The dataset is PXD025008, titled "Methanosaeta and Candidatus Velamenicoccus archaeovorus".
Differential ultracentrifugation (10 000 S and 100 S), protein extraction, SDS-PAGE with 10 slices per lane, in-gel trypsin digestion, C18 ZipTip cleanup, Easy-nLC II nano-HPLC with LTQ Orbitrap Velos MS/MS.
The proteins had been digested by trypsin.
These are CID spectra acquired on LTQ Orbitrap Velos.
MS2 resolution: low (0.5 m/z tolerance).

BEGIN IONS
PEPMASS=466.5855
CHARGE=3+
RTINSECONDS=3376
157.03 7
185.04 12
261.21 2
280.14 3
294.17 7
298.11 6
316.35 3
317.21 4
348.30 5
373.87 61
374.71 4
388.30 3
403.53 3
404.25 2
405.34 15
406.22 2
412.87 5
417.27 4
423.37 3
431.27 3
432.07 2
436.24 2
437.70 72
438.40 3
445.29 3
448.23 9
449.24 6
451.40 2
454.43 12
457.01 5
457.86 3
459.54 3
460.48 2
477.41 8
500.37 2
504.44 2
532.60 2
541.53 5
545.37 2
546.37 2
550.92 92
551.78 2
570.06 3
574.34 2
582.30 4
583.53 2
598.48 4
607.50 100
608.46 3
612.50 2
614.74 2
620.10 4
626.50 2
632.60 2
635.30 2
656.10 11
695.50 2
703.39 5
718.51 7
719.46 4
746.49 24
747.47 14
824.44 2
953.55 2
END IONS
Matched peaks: 157.03 a2, 185.04 b2, 280.14 b3-H2O, 298.11 b3, 317.21 y3, 348.30 y6^2+, 405.34 y10^3+, 412.87 y7^2+, 437.70 y11^3+, 445.29 b4, 454.43 y4, 477.41 y8^2+, 550.92 y9^2+, 574.34 b5, 582.30 y5, 607.50 y10^2+, 626.50 b11^2+, 656.10 y11^2+, 695.50 y6, 703.39 b6, 824.44 y7, 953.55 y8
Best match: SPIFEELQHLGK - firm
Modified residues: none | Mass error: -0.3 ppm | Explained intensity: 62% | Bonds covered: 10 of 11 | Residues the ladder does not order: L10-G11